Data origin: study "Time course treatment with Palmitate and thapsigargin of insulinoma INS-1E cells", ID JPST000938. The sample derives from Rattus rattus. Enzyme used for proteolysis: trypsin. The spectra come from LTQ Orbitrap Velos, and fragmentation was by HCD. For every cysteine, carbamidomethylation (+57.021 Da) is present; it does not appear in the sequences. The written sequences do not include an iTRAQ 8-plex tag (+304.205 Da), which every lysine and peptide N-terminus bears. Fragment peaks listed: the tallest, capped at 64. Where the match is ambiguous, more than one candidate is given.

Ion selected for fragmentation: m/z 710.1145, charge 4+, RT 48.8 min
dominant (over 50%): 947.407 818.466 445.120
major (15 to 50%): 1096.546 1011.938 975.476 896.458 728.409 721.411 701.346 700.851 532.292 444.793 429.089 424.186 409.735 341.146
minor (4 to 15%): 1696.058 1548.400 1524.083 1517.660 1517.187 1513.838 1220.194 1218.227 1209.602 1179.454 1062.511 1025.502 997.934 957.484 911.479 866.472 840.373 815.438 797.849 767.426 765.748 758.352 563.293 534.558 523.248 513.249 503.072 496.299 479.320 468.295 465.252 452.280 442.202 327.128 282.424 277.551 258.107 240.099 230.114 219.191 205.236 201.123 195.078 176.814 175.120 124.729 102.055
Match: FSLDEEAILPDQTVCSPVPM[+15.9949]LR - 0.99
Theoretical neutral mass: 2836.4294 Da | Share of listed intensity explained: 32% | Backbone bonds with an ion: 12 of 21 | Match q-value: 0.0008 | Order not shown by the fragments: S2-D4, P10-V14, P17-V18, P19-L21
Marked peaks: y(4) at 532.29 | b(7) at 1096.55 | y(12)-NH3^2 at 701.35 | y(12)-H2O^2 at 700.85 | y(8) at 975.48 | y(6) at 728.41 | b(5) at 896.46 | internal-PDQ at 341.15 | b(4) at 767.43 | b(6) at 1025.50 | y(7) at 815.44 | y(13)^2 at 758.35 | y(1) at 175.12 | imm E at 102.06 | y(8)-CH4SO at 911.48 | b(1) at 452.28 | b(8) at 1209.60 | y(4)-CH4SO at 468.30 | y(8)-H2O at 957.48